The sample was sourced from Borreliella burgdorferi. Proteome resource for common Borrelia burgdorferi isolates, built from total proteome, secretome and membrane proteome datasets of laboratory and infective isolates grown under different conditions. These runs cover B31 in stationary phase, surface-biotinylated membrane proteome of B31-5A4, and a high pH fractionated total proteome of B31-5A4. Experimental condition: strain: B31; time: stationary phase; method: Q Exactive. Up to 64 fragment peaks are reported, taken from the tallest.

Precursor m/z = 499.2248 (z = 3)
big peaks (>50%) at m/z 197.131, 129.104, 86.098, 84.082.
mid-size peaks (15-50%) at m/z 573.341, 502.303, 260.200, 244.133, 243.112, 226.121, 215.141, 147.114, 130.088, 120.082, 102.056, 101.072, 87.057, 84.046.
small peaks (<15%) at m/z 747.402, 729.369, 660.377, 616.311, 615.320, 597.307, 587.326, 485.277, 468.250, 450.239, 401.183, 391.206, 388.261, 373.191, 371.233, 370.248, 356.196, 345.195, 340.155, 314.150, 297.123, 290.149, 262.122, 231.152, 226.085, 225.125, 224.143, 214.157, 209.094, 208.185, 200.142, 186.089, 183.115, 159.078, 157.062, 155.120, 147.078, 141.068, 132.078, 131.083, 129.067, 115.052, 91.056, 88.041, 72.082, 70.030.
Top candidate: no reliable match
Measured neutral mass: 1494.653 Da